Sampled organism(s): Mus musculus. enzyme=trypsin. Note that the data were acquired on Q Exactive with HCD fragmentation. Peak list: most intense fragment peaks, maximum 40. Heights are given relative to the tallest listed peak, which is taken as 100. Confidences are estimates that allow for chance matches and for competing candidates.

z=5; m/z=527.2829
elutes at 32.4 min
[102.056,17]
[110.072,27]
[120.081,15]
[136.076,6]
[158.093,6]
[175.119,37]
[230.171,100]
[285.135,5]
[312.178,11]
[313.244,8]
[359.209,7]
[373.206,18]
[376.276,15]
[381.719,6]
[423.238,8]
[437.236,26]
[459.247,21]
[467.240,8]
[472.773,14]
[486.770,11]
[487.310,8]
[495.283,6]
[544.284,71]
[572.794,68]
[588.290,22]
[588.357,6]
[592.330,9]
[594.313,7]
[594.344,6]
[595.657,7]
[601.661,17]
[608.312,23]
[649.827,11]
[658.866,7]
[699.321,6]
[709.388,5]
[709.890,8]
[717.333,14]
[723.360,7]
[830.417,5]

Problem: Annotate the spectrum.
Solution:
175.12  y1
312.18  y2
459.25  y3
588.29  y4
717.33  y5
830.42  y6
594.34  y7²⁺
658.87  y8²⁺
709.39  y9²⁺
373.21  b4²⁺
437.24  b5²⁺
486.77  b6²⁺
544.28  b7²⁺
572.79  b8²⁺
608.31  b9²⁺
723.36  b11²⁺
601.66  b12³⁺
158.09  y1-NH3
699.32  y5-H2O
649.83  b10-H2O²⁺
285.14  internal FH
487.31  internal EK[+229.1629]
588.36  internal TEK[+229.1629]
102.06  immonium E
110.07  immonium H
120.08  immonium F
230.17  intact tag
709.89  y9²⁺+i

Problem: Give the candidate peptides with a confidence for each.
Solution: [+229.1629]-TREEQVDGATEK[+229.1629]LEEFHR
Probability correct: 99%

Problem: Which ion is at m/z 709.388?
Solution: Ion: y9²⁺. m/z: 709.388. Corresponds to the last 9 residues (TEKLEEFHR), charge 2+.

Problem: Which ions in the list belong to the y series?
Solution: y1, y2, y3, y4, y5, y6, y7, y8 and y9.

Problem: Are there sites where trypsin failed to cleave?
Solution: 2 missed, following R2 and K12.

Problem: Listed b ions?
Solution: b4, b5, b6, b7, b8, b9, b11 and b12.